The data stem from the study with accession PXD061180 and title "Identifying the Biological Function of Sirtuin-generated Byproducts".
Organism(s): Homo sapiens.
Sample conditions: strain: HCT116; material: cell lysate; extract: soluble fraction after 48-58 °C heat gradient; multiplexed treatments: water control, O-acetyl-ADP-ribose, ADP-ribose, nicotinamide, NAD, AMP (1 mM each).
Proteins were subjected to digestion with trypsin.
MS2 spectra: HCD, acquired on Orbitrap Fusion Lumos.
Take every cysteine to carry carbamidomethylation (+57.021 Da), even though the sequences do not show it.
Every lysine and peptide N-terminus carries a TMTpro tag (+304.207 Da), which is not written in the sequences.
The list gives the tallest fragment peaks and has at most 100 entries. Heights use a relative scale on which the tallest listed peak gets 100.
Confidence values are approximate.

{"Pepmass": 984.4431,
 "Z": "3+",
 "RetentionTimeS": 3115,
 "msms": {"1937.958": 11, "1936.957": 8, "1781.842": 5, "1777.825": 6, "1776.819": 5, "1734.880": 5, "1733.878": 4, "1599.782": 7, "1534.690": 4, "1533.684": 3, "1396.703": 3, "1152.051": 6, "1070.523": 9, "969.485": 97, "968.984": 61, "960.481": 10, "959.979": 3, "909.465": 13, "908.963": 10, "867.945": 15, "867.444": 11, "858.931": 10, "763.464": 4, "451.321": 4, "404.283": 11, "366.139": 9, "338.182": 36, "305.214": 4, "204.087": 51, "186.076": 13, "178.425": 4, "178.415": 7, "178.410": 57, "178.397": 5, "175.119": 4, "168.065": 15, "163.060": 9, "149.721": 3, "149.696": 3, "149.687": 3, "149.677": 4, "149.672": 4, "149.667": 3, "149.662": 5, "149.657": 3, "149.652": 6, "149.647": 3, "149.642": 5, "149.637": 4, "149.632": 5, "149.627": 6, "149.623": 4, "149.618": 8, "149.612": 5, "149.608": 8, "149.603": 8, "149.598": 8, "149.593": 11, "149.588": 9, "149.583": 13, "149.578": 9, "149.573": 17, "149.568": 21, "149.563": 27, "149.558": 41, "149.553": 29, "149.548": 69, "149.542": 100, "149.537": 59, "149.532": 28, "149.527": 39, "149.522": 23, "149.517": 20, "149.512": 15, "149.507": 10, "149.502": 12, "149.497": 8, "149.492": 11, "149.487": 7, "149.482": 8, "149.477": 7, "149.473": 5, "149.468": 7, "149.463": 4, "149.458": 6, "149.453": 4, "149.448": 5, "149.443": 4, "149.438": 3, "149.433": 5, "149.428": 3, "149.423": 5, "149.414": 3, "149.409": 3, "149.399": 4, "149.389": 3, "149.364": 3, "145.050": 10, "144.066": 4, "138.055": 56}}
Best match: VWN(+1216.42)STFIEDYR via the M+1 peak
Conf.: fairly high
Alternatives: none close
Bonds covered: 3 of 10
Source protein: Integrin alpha-3 (ITGA3, P26006)
Residues: 933-943
Species: Homo sapiens
Measured neutral mass: 2950.307 Da (M+1 peak)
Fragment annotation:
| m/z | ion |
|---|---|
| 138.055 | HexNAc fragment |
| 144.066 | HexNAc fragment |
| 168.065 | HexNAc-2H2O |
| 175.119 | y1 |
| 186.076 | HexNAc-H2O |
| 204.087 | HexNAc |
| 305.214 | intact tag |
| 338.182 | y2 |
| 366.139 | HexHexNAc |
| 404.283 | b1 |
| 867.444 | Y0 2+ |
| 867.945 | Y0 2+ 13C |
| 968.984 | Y1 2+ |
| 969.485 | Y1 2+ 13C |
| 1070.523 | Y2 2+ |
| 1396.703 | b9 |
| 1733.878 | Y0 |
| 1734.880 | Y0 13C |
| 1936.957 | Y1 |
| 1937.958 | Y1 13C |